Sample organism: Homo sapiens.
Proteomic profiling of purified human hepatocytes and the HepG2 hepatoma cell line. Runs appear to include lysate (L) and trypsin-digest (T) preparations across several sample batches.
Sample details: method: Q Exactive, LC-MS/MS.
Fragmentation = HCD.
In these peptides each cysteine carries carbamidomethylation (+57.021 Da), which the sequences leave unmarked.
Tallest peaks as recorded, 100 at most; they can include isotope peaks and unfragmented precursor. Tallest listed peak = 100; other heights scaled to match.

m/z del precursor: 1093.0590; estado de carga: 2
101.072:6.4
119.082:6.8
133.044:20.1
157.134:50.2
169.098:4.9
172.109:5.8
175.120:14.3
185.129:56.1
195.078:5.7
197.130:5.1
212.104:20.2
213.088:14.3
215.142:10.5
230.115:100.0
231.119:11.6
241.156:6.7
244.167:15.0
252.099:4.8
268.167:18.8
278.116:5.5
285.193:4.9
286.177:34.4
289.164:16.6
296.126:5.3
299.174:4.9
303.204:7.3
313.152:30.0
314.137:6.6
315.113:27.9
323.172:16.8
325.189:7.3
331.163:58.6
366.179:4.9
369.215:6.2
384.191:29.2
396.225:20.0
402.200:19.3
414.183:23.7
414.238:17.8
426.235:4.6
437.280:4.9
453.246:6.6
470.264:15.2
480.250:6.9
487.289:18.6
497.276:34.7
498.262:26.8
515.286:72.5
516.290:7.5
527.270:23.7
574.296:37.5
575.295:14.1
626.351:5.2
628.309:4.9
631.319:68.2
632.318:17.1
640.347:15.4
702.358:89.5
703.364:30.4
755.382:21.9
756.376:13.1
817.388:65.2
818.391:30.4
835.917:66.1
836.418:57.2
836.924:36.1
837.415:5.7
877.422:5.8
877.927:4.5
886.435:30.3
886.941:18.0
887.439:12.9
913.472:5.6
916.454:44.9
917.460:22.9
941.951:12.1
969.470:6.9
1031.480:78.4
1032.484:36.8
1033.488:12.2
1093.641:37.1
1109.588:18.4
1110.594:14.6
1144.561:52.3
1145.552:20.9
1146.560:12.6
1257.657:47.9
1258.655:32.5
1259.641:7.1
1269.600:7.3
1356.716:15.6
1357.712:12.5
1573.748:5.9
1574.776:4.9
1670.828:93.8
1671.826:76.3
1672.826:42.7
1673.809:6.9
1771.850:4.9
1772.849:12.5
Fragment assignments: y(1) (175.120), y(2) (289.164), y(5) (574.296), y(6) (631.319), y(7) (702.358), y(8) (817.388), y(9) (916.454), y(10) (1031.480), y(11) (1144.561), y(12) (1257.657), y(13) (1356.716), y(16) (1670.828), y(16)++ (835.917), y(17)++ (886.435), b(2) (185.129), b(3) (286.177), b(4) (414.238), b(5) (515.286), y(18)-NH3++ (941.951), b(3)-H2O (268.167), b(4)-H2O (396.225), b(5)-H2O (497.276), b(5)-NH3 (498.262), a(2) (157.134), a(5) (487.289), internal IT-H2O (197.130), internal TQ-H2O (212.104), internal IT (215.142), internal TQ (230.115), internal AGPS (313.152), internal PGC (315.113), internal TQT (331.163), internal QTPG (384.191), internal PGCV (414.183), internal PGCVL (527.270), Imm-Q (101.072), Imm-C(cam) (133.044), internal TQ 13C (231.119), b(5) 13C (516.290), y(5) 13C (575.295), y(6) 13C (632.318), y(7) 13C (703.364), y(8) 13C (818.391), y(16)++ 13C (836.418), y(16)++ 13C2 (836.924), y(17)++ 13C (886.941), y(17)++ 13C2 (887.439), y(9) 13C (917.460), y(10) 13C (1032.484), y(10) 13C2 (1033.488), y(12) 13C (1258.655), y(13) 13C (1357.712), y(16) 13C (1671.826), y(16) 13C2 (1672.826)
Hits:
* AITQTPGCVLLDVDAGPSTNR (prob. 99%)
Modified residues: only the fixed ones | Chemical formula: C91H153N27O33S | Theoretical neutral mass: 2184.0845 Da | Precursor mass error: +8.7 ppm | Matched intensity: 82% | Bond coverage: 15 of 20 | Protein: Formimidoyltransferase-cyclodeaminase (FTCD, O95954) | Species: Homo sapiens | Residues the ladder does not order: A1-I2, P6-C8, P17-T19